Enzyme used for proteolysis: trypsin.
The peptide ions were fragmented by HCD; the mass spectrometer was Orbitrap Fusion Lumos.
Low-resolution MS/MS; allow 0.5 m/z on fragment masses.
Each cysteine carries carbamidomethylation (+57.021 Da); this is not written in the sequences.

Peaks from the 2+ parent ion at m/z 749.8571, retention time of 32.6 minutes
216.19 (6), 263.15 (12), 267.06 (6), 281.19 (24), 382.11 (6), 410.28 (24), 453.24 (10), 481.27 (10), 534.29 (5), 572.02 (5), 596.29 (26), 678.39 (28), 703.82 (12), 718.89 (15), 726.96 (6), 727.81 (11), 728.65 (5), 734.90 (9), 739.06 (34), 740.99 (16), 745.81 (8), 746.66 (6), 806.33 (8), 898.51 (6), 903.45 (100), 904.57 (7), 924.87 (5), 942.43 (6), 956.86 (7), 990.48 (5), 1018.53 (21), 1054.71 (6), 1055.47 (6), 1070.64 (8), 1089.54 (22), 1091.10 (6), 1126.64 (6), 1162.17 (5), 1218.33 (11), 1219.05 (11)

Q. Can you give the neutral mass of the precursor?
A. 1497.700 Da. Working: subtract the proton mass 1.00728 from the m/z, then multiply by 2.

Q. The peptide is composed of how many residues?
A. Its length is 12 residues.

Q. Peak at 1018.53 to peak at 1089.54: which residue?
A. For a gap of 71.01, the match is alanine (A), with residue mass 71.04.

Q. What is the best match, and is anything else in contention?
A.
- [Acetyl]-THEADPGWQFLR, 0.99

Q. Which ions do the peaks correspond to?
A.
ion	m/z
b2-H2O	263.15
b2	281.19
a3	382.11
b3	410.28
a4	453.24
b4	481.27
b5	596.29
y11++	678.39
prec-H2O++	740.99
y6	806.33
y7	903.45
y7 iso1	904.57
y8	1018.53
y9	1089.54

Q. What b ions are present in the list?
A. b2, b3, b4 and b5.